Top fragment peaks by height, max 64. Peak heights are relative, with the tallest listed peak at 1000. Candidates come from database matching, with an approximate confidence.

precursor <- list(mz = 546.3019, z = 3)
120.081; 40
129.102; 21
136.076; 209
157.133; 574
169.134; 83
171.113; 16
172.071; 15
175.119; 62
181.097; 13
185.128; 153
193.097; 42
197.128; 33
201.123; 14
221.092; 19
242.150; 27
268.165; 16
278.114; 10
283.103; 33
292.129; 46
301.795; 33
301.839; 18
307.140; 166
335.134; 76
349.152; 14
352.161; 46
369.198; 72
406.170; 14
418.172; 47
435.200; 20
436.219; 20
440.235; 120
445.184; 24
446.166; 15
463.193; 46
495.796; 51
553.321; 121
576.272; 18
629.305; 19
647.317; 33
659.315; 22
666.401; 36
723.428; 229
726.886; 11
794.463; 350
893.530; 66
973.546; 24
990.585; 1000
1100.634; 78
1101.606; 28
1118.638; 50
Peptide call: ALGGGYQPVAGLLAGHR
Est. probability: 99%
Runners-up: none
PTMs: none
Mass error: -0.4 ppm
From protein: Aminotransferase (SMACR_01849, A0A8S9A0N3)
Residues: 291-307
Species: Sordaria macrospora
Observed mass: 1635.884 Da
Assignments: 175.119 = y1, 369.198 = y3, 440.235 = y4, 553.321 = y5, 666.401 = y6, 723.428 = y7, 794.463 = y8, 893.530 = y9, 990.585 = y10, 495.796 = y10(2+), 1118.638 = y11, 726.886 = y15(2+), 185.128 = b2, 242.150 = b3, 647.317 = b7, 1101.606 = y11-NH3, 629.305 = b7-H2O, 157.133 = a2, 169.134 = int(PV-CO), 171.113 = int(LG), 172.071 = int(GGG), 193.097 = int(GY-CO), 197.128 = int(PV), 221.092 = int(GY), 268.165 = int(PVA), 278.114 = int(GGY), 292.129 = int(YQ), 335.134 = int(GGGY), 349.152 = int(GYQ), 406.170 = int(GGYQ), 136.076 = imm. Y

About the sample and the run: The origin of the sample is Sordaria macrospora. Sample conditions: strain: R19027 (wild type); genotype: wild type; genome: PRJNA391581; material: mycelium; time: 7 days; medium: BMM liquid medium; method: trypsin digestion, pH 8. The peptides come from proteins digested with trypsin.